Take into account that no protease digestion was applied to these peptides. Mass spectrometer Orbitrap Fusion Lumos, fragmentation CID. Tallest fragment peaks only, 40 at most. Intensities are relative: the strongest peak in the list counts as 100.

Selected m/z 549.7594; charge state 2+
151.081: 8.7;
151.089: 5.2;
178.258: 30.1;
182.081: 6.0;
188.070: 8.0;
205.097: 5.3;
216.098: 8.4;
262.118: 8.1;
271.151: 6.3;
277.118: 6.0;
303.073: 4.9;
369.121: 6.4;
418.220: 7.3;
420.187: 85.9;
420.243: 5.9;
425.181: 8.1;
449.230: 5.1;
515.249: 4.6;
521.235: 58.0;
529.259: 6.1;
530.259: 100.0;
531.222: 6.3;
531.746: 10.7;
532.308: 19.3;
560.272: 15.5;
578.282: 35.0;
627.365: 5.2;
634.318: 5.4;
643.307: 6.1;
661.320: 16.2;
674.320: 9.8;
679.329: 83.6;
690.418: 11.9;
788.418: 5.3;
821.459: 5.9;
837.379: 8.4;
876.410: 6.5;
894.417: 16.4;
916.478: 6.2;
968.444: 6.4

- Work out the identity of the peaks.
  [(420.187, "y3"), (679.329, "b6"), (521.235, "y4"), (578.282, "b5"), (894.417, "b8"), (661.320, "b6-18"), (560.272, "b5-18"), (216.098, "internal SQ"), (876.410, "b8-18"), (634.318, "y5"), (205.097, "y1")]

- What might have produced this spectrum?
  TESFLTSQW, 0.99

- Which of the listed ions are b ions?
  b5, b6 and b8.

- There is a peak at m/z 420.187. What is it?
  The ion y3 accounts for m/z 420.187: the last 3 residues (SQW), charge 1+.

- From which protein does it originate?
  Sortilin (SORT1, Q99523), residues 589 to 597.

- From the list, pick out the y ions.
  y1, y3, y4 and y5.